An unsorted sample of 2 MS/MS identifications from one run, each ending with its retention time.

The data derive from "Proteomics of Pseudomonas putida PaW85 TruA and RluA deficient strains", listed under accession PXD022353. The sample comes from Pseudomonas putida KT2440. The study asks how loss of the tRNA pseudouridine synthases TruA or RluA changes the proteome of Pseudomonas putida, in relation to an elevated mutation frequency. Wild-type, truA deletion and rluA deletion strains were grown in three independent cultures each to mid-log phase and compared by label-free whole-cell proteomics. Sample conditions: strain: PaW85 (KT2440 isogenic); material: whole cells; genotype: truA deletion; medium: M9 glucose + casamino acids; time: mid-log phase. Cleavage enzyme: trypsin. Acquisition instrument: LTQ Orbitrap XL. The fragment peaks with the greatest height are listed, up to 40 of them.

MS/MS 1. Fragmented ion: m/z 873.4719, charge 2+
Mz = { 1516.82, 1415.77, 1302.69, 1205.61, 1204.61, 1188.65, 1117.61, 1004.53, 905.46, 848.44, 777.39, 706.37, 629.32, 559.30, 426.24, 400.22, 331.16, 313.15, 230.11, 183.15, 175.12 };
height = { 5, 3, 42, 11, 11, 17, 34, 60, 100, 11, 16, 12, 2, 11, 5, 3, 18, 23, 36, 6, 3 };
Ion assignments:
m/z 175.12: y1+
m/z 559.30: y6+
m/z 706.37: y7+
m/z 777.39: y8+
m/z 848.44: y9+
m/z 905.46: y10+
m/z 1004.53: y11+
m/z 1117.61: y12+
m/z 1188.65: y13+
m/z 1302.69: y14+
m/z 1415.77: y15+
m/z 1516.82: y16+
m/z 230.11: b2+
m/z 331.16: b3+
m/z 629.32: b6+
m/z 313.15: b3-H2O+
m/z 426.24: b4-H2O+
m/z 400.22: internal TINA
Possible sequences: {"TQTINALVGAAFGAAGQR": "99%"}
Recorded at 201.3 min

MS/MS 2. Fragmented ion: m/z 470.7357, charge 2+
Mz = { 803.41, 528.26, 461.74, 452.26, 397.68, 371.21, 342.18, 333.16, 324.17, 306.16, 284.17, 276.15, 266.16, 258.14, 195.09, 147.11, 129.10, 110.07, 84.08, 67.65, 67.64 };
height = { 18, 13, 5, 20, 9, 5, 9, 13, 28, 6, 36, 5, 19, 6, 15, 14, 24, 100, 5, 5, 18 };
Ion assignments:
m/z 147.11: y1+
m/z 276.15: y2+
m/z 803.41: y7+
m/z 195.09: b2+
m/z 528.26: b5+
m/z 333.16: b6++
m/z 397.68: b7++
m/z 129.10: y1-H2O+
m/z 258.14: y2-H2O+
m/z 266.16: a3+
m/z 461.74: precursor-H2O++
m/z 84.08: immonium K-NH3
m/z 110.07: immonium H
Possible sequences: {"HGVAYHEK": "99%"}
Recorded at 25.3 min